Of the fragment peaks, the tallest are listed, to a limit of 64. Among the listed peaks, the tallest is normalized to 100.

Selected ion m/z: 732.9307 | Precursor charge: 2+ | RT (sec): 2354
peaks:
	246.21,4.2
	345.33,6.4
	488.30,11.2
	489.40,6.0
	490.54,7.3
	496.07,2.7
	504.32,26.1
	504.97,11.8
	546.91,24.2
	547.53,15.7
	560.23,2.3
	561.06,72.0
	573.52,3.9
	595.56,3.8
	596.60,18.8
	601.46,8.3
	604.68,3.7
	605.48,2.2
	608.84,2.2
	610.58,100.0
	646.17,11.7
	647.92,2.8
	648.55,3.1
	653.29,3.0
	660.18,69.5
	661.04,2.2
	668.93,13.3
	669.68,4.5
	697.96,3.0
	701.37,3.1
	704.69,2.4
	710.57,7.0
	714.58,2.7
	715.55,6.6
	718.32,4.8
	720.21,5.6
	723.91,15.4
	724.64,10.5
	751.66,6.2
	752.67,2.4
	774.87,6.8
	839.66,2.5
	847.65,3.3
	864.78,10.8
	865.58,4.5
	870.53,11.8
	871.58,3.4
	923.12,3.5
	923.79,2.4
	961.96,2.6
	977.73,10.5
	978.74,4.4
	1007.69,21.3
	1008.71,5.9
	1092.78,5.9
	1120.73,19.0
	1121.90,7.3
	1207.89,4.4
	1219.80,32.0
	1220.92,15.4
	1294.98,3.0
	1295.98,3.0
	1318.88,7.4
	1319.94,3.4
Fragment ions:
ion	m/z
y2 +VK	246.21
y5 +HIV	595.56
y6 +R	751.66
y7 +I	864.78
y8 +I	977.73
y9 +D	1092.78
y9(2+)	546.91
y10 +D	1207.89
y11 +S	1294.98
b4	488.30
b5 +I	601.46
b6 +I	714.58
b7 +R	870.53
b8 +H	1007.69
b8(2+)	504.32
b9 +I	1120.73
b9(2+)	561.06
b10 +V	1219.80
b10(2+)	610.58
b11 +V	1318.88
b11(2+)	660.18
y7-NH3	847.65
a5	573.52
parent-H2O(2+)	723.91
y6 isotope	752.67
y7 isotope	865.58
b7 isotope	871.58
y8 isotope	978.74
b8 isotope	1008.71
b9 isotope	1121.90
b10 isotope	1220.92
y11 isotope	1295.98
b11 isotope	1319.94
Possible identities:
1. (+57.02)-ISDDIIRHIVVK (very likely, 90%)
Calculated mass: 1463.8460 Da | Mass error: +0.6 ppm | Explained intensity: 74% | From protein: Small ribosomal subunit protein bS6 (rpsF, P21468) | Organism: Bacillus subtilis | Neutral mass: 1463.847 Da | Stretches of unproven order: none

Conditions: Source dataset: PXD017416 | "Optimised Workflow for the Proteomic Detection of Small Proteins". The sample material stems from Bacillus subtilis subsp. subtilis str. 168. Conditions of this sample: strain: 168 trp+; material: cells (intracellular proteins); extract: Lys-C digest; method: LTQ Orbitrap Elite, CID. Fragmentation was done with CID. Fragments were measured at unit resolution, so match them within 0.5 m/z.